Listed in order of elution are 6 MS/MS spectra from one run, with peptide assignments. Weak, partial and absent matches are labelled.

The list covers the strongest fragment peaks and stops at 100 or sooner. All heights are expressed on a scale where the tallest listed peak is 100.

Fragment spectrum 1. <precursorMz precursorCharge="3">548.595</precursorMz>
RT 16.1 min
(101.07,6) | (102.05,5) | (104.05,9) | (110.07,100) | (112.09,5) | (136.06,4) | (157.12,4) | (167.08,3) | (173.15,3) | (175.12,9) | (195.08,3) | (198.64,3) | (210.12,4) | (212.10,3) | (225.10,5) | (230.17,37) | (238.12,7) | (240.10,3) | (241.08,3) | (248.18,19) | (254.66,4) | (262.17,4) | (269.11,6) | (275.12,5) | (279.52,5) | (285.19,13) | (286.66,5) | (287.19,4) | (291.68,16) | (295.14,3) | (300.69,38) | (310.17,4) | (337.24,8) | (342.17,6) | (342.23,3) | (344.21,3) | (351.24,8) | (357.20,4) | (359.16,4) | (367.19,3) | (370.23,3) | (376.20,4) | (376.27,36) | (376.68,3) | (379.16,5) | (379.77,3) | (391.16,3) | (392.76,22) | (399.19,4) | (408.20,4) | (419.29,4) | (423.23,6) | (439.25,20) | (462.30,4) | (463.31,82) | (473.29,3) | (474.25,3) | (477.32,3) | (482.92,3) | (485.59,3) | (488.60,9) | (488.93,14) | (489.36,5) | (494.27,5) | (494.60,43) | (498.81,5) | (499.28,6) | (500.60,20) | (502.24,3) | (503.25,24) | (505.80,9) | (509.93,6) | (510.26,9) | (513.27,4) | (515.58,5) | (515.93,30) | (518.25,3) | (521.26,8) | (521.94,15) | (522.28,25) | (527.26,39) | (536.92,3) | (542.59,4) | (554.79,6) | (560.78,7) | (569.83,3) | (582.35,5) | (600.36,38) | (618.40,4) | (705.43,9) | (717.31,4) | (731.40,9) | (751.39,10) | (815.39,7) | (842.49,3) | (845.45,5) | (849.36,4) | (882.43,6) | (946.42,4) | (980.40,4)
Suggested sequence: [TMT6plex]-GM[Oxidation]S[Phospho]PTNMHSK[TMT6plex] - 70%; [TMT6plex]-GM[Oxidation]SPT[Phospho]NMHSK[TMT6plex] - 25%
The doubt is over which residue is modified.
Observed mass: 1642.763 Da
What each peak is for the first candidate: H immonium 110.07; y2 463.31; precursor-CH4SO+++ 527.26; y3 600.36; y3++ 300.69; whole tag 230.17; y1 376.27; precursor-H3PO4+++ 515.93; y7++ 522.28; b3-H3PO4 503.25; y3-H2O++ 291.68; y4 731.40; M immonium 104.05; b6-H3PO4 815.39; y5++ 423.23; int(MH) 269.11; y3-H2O 582.35; y5 845.45; int(HS) 225.10; y7-H2O++ 513.27; y4-H2O++ 357.20; b1 287.19; precursor-H2O+++ 542.59; b6-CH4SO 849.36; b7-H3PO4 946.42; b7-CH4SO 980.40; b2-CH4SO 370.23

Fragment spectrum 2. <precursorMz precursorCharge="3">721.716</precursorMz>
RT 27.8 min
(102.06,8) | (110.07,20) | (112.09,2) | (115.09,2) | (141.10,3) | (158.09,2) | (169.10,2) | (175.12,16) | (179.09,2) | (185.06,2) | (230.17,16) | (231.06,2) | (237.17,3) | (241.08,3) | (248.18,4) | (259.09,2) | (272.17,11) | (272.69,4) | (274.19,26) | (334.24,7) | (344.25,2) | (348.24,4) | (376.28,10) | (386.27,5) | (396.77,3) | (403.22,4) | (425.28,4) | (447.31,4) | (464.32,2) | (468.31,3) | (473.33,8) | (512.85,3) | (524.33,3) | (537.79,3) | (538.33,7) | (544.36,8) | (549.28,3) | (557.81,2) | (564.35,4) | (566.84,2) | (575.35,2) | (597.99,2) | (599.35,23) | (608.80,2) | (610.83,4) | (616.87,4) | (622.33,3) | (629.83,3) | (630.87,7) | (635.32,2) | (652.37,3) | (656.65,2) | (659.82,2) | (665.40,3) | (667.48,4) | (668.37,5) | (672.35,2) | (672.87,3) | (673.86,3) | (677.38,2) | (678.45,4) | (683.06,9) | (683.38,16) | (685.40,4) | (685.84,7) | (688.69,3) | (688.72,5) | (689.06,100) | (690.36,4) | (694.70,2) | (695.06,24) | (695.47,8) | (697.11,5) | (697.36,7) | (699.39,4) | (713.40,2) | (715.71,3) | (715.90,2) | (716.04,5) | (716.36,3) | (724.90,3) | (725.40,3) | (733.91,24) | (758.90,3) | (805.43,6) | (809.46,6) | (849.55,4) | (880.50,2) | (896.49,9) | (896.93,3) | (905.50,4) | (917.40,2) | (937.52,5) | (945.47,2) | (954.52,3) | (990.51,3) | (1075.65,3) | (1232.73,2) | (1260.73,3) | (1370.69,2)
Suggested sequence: [TMT6plex]-RVPLPGPEGQHS[Phospho]PVEVR - 99%
Observed mass: 2162.126 Da
What each peak is: precursor-H3PO4+++ 689.06; y2 274.19; b12-H3PO4++ 733.91; y5 599.35; H immonium 110.07; whole tag 230.17; y1 175.12; b15-H3PO4++ 896.49; b4 695.47; E immonium 102.06; b10++ 630.87; y13-H3PO4++ 685.84; b8++ 538.33; y7-H3PO4 805.43; precursor-NH3+++ 716.04; b1 386.27; y6-H3PO4 668.37; b4++ 348.24; b6++ 425.28; a4 667.48; b4-NH3 678.45; b11++ 699.39; b6 849.55; b10 1260.73; b5++ 396.77; y9-H3PO4 990.51; precursor-H2O+++ 715.71; b2-NH3 468.31; b8 1075.65; y11-H3PO4++ 608.80; b9++ 566.84; a10 1232.73; R-NH3 immonium 112.09; y1-NH3 158.09; y13-H3PO4 1370.69; b15++ 945.47

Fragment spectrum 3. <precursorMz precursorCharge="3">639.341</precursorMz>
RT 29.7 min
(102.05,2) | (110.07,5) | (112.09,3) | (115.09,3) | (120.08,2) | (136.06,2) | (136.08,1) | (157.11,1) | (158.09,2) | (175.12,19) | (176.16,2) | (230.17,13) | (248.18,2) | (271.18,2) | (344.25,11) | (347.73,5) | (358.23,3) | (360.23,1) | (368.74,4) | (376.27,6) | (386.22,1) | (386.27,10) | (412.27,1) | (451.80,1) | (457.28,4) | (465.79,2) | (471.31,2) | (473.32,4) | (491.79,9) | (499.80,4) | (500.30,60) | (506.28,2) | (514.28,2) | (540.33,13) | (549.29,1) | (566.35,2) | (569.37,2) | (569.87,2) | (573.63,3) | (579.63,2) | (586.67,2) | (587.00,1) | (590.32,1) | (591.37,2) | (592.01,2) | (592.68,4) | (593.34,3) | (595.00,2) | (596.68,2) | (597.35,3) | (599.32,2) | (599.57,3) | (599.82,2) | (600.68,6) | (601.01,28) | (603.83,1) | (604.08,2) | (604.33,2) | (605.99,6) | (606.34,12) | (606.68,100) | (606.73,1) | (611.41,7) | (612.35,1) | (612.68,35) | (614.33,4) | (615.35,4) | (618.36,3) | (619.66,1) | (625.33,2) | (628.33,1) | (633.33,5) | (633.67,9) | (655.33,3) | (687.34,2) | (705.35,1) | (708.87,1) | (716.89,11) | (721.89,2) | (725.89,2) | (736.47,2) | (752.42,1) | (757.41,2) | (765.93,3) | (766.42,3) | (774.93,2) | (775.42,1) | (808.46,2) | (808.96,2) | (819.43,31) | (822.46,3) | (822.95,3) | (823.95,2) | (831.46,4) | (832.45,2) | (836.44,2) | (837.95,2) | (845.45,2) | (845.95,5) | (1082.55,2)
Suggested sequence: [TMT6plex]-RPPRPPS[Phospho]PDFTAIR - 99%
Observed mass: 1915.001 Da
What each peak is: precursor-H3PO4+++ 606.68; b7-H3PO4++ 500.30; y7 819.43; y1 175.12; whole tag 230.17; b9-H3PO4++ 606.34; y13-H3PO4++ 716.89; b1 386.27; precursor-NH3+++ 633.67; precursor-H2O+++ 633.33; b4++ 368.74; b6-NH3++ 457.28; R-NH3 immonium 112.09; b13-H3PO4++ 13C 822.95; b13-H3PO4++ 822.46; b9++ 655.33; y1-NH3 158.09; y2-NH3 271.18; b6++ 465.79; F immonium 120.08; y10-H3PO4 1082.55; b4 736.47; y6-NH3 705.35; b7++ 549.29; b4-NH3++ 360.23; y1-H2O 157.11

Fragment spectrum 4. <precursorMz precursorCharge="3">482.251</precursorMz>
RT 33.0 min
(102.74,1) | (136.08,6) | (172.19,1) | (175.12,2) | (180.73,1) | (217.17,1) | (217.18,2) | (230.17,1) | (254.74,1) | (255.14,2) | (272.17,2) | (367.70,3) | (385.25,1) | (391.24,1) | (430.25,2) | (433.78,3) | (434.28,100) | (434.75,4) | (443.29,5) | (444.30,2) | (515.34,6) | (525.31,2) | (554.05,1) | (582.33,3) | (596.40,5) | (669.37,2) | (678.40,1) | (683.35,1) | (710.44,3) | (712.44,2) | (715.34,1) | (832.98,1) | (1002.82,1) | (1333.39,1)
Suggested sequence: [TMT6plex]-TLAYSGGT[Phospho]LPR - 70%; [TMT6plex]-TLAYS[Phospho]GGTLPR - 25%
The doubt is over which residue is modified.
Observed mass: 1443.731 Da
What each peak is for the first candidate: Y immonium 136.08; b3 515.34; y6-H3PO4 582.33; y1 175.12; y2 272.17; y7-H3PO4 669.37; y2-NH3 255.14; b2 444.30; y5-H3PO4 525.31; y3 385.25; b4 678.40; whole tag 230.17

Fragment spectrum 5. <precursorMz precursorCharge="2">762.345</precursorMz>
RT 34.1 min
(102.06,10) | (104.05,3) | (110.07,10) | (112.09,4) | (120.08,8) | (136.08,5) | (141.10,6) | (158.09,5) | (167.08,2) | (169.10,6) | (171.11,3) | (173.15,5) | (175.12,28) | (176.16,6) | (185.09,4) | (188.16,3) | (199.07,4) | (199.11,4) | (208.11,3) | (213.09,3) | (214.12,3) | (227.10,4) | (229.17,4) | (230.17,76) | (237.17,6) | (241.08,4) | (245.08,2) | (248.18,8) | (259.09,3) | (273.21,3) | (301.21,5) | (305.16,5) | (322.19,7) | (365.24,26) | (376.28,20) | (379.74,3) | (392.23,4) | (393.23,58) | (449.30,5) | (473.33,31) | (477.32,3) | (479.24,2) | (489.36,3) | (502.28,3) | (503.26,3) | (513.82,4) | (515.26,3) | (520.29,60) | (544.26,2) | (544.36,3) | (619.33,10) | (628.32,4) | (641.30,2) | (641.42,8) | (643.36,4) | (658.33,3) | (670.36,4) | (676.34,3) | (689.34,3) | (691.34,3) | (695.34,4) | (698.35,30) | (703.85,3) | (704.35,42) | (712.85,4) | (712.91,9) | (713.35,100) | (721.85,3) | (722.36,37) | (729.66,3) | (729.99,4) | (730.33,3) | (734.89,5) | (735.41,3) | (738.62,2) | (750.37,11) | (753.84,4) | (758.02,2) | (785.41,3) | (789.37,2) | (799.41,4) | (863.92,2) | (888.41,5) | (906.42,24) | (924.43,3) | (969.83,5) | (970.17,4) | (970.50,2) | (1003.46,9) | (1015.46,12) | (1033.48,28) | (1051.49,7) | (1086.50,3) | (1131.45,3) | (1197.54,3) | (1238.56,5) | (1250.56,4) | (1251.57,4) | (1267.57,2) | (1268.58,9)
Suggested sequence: [TMT6plex]-YPEMSS[Phospho]PTFR - 85%; [TMT6plex]-YPEMS[Phospho]SPTFR - 10%
The doubt is over which residue is modified.
Observed mass: 1522.675 Da
What each peak is for the first candidate: precursor-H3PO4++ 713.35; whole tag 230.17; y4 520.29; b1 393.23; y9-H3PO4 1033.48; y1 175.12; a1 365.24; b6-H3PO4 906.42; b4 750.37; E immonium 102.06; b3 619.33; F immonium 120.08; y2 322.19; y2-NH3 305.16; y1-NH3 158.09; Y immonium 136.08; int(PE) 227.10; int(PT) 199.11; R-NH3 immonium 112.09; y4-NH3 503.26; y6-H3PO4 676.34; y9 1131.45; M immonium 104.05; y4-H2O 502.28; int(PT-CO) 171.11

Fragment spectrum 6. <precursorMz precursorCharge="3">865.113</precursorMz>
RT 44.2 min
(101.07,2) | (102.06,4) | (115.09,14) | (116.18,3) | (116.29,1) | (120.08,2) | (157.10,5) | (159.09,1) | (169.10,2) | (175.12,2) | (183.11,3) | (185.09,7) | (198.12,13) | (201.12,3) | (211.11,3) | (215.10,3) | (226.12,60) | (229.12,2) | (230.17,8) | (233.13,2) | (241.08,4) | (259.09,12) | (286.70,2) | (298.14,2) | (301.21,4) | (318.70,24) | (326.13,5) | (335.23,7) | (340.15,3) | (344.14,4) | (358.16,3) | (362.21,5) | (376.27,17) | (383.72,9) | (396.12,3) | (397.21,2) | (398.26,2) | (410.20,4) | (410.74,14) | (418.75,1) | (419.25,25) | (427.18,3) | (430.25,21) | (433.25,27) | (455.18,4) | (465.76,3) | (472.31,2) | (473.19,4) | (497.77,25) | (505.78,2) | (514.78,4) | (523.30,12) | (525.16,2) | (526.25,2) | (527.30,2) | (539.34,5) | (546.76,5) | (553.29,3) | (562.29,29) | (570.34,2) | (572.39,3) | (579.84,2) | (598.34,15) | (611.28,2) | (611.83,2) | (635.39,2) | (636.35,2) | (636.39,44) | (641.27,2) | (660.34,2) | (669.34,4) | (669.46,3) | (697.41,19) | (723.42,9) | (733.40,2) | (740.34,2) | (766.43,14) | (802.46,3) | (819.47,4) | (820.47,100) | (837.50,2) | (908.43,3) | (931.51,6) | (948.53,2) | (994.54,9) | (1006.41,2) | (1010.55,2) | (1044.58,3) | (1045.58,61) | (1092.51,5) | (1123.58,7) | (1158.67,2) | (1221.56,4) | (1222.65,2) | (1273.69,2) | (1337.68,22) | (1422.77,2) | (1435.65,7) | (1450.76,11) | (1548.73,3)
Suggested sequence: [TMT6plex]-AEPAVS[Phospho]VEEVDIPQPSPYK[TMT6plex] - 99%
Observed mass: 2592.317 Da
What each peak is: y5 820.47; y7 1045.58; int(PQ) 226.12; y3 636.39; y3++ 318.70; b11-H3PO4 1337.68; b2 430.25; b5 697.41; y1 376.27; b4 598.34; b6-H3PO4 766.43; y5++ 410.74; int(PQ-CO) 198.12; int(EE) 259.09; y7++ 523.30; b12-H3PO4 1450.76; y4 723.42; b8-H3PO4 994.54; whole tag 230.17; b11 1435.65; b9-H3PO4 1123.58; int(PS) 185.09; y6-NH3 931.51; y2 539.34; int(EVD-H2O) 326.13; b8 1092.51; y4++ 362.21; int(PS-CO) 157.10; b9 1221.56; y7-NH3++ 514.78; E immonium 102.06; int(EEVD) 473.19; int(EVD) 344.14; int(PQPS) 410.20; int(EE-H2O) 241.08; b1 301.21; b12 1548.73; int(VE-CO) 201.12; int(VE-H2O) 211.11; int(VD) 215.10; int(VEE) 358.16; y6-H2O++ 465.76; y5-H2O 802.46; int(S[Phospho]VE) 396.12; int(VEE-H2O) 340.15; b10-H3PO4 1222.65; int(EPA) 298.14; y9 1273.69; int(VE) 229.12; int(PA) 169.10; Q immonium 101.07; int(S[Phospho]VEE) 525.16; y8++ 579.84; y6 948.53; int(EPAV) 397.21; y8 1158.67; a4 570.34; b3 527.30

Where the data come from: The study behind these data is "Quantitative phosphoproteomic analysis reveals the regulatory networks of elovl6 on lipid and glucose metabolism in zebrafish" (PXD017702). The specimen is from Danio rerio. Experimental condition: material: liver; extract: IMAC phosphopeptide enrichment; tmt mix: wild type and elovl6 knockout livers. Proteins were digested with trypsin. Run on Q Exactive Plus, fragmented with HCD.